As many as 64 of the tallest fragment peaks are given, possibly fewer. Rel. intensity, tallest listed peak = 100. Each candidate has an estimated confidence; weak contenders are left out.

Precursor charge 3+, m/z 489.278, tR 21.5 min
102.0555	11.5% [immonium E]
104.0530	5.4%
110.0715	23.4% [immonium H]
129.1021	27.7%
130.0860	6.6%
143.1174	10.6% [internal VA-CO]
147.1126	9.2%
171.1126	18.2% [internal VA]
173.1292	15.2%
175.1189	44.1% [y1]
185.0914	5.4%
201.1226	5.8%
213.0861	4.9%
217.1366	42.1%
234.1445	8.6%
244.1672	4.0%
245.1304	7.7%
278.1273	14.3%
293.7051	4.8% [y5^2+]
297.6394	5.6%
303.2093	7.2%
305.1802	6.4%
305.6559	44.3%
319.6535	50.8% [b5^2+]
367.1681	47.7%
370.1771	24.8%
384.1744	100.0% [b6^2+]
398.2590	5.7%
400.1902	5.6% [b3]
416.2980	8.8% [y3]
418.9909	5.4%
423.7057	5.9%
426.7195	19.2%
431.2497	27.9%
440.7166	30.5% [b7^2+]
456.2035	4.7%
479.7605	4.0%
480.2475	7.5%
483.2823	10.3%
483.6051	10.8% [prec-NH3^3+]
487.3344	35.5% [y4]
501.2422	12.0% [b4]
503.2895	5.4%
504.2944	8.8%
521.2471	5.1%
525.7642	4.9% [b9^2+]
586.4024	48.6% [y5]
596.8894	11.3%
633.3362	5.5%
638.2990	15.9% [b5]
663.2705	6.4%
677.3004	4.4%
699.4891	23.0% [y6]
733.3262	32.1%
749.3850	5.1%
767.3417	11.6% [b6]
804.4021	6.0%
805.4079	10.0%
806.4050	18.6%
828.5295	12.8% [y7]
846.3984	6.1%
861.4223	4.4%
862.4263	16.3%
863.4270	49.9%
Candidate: NRETHEIVALKR
How sure: 99%
Share of listed intensity explained: 46%
Species: Homo sapiens

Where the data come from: Sample from Homo sapiens. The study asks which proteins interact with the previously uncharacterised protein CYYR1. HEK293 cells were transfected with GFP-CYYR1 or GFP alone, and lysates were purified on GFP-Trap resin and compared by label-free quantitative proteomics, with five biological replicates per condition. GFP-Trap pull-down from transfected HEK293 lysates, on-bead trypsin/LysC digestion, C18 StageTip desalting; nanoLC (50 cm C18, 91 min gradient) on Q Exactive HF-X, data-dependent top-20 HCD, label-free quantification. Sample conditions: strain: HEK293; material: cell lysate; extract: GFP-Trap affinity pull-down. Digest: trypsin. The instrument in this experiment was Q Exactive HF-X; ions were fragmented by HCD.